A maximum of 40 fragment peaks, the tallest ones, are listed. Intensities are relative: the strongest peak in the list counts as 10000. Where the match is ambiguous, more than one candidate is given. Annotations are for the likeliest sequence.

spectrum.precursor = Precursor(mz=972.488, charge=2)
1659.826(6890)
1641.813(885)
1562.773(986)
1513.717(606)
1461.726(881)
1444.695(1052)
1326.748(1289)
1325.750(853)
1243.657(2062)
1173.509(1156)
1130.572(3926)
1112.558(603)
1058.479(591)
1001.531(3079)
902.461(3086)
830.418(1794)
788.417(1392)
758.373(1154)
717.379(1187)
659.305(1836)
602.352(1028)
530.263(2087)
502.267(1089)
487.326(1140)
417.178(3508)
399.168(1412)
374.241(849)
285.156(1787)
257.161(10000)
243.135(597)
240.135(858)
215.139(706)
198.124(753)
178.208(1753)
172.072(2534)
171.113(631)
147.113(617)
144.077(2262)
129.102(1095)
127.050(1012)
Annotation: none
Assignment: unassigned
Measured neutral mass: 1942.961 Da

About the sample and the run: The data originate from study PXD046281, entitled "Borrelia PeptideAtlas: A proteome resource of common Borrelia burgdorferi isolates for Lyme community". The sample derives from Borreliella burgdorferi. Sample conditions: run type: fraction series; strain: B31-5A4; extract: total proteome, high pH reversed-phase fractionation; fraction: fraction 1.